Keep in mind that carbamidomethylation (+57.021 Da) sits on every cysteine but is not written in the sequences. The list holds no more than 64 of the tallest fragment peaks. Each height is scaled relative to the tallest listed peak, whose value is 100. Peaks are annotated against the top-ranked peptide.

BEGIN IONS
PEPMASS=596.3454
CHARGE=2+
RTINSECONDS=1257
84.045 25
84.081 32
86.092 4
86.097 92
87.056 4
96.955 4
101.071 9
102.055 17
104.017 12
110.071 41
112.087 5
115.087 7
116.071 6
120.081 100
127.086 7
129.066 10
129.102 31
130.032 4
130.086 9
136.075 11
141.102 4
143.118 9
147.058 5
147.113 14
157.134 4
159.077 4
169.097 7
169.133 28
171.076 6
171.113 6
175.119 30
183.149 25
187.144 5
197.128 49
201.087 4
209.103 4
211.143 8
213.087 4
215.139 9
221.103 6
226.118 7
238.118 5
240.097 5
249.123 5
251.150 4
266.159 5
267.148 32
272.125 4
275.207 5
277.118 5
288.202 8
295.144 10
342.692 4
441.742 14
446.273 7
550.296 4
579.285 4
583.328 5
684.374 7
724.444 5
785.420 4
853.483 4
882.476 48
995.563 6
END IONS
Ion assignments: 86.097 is imm L/I; 110.071 is imm H; 112.087 is imm R-NH3; 169.133 is a2; 175.119 is y1; 197.128 is b2; 342.692 is y6++; 441.742 is y8++; 446.273 is y4; 550.296 is int PTTHL; 583.328 is y5; 684.374 is y6; 785.420 is y7; 882.476 is y8; 995.563 is y9
Sequence: VPIPTTHLSAR
Match probability: 0.99
Modifications: none; Calculated mass: 1190.6772 Da; Matched intensity: 40%; Bond coverage: 7 of 10; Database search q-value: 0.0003; Measured neutral mass: 1190.676 Da; Residues the ladder does not order: V1-P2, L8-A10

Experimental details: For digestion, trypsin was used. Fragment ions were generated by HCD.